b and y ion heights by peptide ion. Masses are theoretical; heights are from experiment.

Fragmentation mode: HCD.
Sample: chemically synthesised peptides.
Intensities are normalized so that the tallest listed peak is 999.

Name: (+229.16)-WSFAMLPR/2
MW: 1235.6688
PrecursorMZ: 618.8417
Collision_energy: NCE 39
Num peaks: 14
175.119 330 y1+
272.172 450 y2+
385.256 60 y3+
416.250 320 b1+
503.282 200 b2+
516.296 60 y4+
587.333 120 y5+
650.350 270 b3+
721.387 999 b4+
734.402 150 y6+
821.434 519 y7+
852.428 949 b5+
965.512 280 b6+
1062.564 60 b7+

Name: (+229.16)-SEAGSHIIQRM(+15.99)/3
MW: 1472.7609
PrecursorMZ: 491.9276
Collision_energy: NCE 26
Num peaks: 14
166.053 83 y1+
399.701 999 b6++
407.224 125 y6++
446.245 125 b2+
450.213 166 y3+
456.243 375 b7++
512.785 83 b8++
514.769 125 y9++
563.297 749 y4+
574.303 125 b4+
576.814 42 b9++
661.335 583 b5+
676.381 500 y5+
798.394 166 b6+

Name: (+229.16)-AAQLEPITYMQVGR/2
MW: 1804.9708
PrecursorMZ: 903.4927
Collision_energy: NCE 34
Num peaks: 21
175.119 250 y1+
232.140 60 y2+
301.207 519 b1+
331.209 70 y3+
372.244 460 b2+
500.303 739 b3+
590.308 70 y5+
613.387 370 b4+
742.430 999 b5+
753.371 80 y6+
854.419 100 y7+
952.567 140 b7+
967.503 30 y8+
1053.614 80 b8+
1064.556 799 y9+
1193.598 220 y10+
1216.677 40 b9+
1306.682 160 y11+
1347.718 40 b10+
1434.741 70 y12+
1505.778 110 y13+

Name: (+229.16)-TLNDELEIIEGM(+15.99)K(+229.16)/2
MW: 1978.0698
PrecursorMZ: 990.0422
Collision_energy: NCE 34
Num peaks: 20
331.218 400 b1+
376.276 400 y1+
444.302 340 b2+
523.311 60 y2+
558.345 220 b3+
580.333 400 y3+
673.372 999 b4+
709.375 240 y4+
802.414 420 b5+
822.459 190 y5+
915.498 290 b6+
935.543 160 y6+
1044.541 480 b7+
1064.586 90 y7+
1157.625 330 b8+
1177.670 70 y8+
1270.709 180 b9+
1306.713 80 y9+
1399.752 120 b10+
1456.773 20 b11+

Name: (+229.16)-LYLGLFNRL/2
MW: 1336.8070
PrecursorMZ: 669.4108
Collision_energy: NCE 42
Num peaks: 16
132.102 20 y1+
288.203 110 y2+
343.254 989 b1+
402.246 100 y3+
506.318 669 b2+
549.314 110 y4+
603.863 60 b8++
619.402 280 b3+
662.398 40 y5+
676.423 999 b4+
719.420 280 y6+
789.507 480 b5+
832.504 150 y7+
936.576 110 b6+
995.567 330 y8+
1050.619 90 b7+

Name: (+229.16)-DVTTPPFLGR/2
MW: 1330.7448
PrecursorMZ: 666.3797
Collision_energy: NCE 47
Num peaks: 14
175.119 509 y1+
232.140 150 y2+
295.176 10 y5++
345.197 999 b1+
444.266 260 b2+
492.293 20 y4+
545.313 250 b3+
589.346 70 y5+
646.361 340 b4+
686.398 180 y6+
743.414 30 b5+
787.446 20 y7+
888.494 20 y8+
987.562 60 y9+